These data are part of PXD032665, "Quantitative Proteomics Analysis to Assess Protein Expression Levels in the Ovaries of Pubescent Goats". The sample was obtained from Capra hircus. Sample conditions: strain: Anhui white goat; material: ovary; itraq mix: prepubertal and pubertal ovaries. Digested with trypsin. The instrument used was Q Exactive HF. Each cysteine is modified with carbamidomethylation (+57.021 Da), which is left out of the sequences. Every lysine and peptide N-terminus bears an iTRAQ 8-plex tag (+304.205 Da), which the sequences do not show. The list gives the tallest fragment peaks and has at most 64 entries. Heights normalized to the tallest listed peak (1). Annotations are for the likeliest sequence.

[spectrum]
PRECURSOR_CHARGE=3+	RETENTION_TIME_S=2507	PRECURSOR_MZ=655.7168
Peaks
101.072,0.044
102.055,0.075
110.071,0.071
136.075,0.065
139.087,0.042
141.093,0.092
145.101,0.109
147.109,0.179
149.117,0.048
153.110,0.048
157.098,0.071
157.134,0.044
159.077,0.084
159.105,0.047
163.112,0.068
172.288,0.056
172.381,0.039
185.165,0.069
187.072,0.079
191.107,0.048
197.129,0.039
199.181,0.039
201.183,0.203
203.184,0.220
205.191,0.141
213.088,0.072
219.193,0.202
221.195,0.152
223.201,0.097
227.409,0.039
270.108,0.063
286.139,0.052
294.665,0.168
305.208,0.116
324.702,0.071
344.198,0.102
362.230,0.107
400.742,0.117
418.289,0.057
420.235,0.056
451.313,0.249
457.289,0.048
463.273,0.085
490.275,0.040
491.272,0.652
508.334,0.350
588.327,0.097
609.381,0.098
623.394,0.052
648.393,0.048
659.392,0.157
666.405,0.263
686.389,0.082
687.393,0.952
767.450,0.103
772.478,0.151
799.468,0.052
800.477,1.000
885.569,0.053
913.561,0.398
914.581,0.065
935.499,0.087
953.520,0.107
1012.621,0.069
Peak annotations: 451.313 is y1, 508.334 is y2, 609.381 is y3, 666.405 is y4, 767.450 is y5, 953.520 is y7, 362.230 is b1, 491.272 is b2, 588.327 is b3, 687.393 is b4, 800.477 is b5, 913.561 is b6, 1012.621 is b7, 648.393 is y4-H2O, 324.702 is y4-H2O++, 935.499 is y7-H2O, 463.273 is a2, 772.478 is a5, 885.569 is a6, 157.098 is int VG, 159.077 is int TG, 187.072 is int GE, 286.139 is int VGE, 102.055 is imm. E, 305.208 is whole tag
Call: GEPVLLVGETGTGK
Confidence: 99%
Could also be: none
Calculated mass: 1964.1404 Da
Mass error: -6.0 ppm
Explained intensity: 62%
Bonds covered: 12 of 13
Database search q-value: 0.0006
Measured neutral mass: 1964.129 Da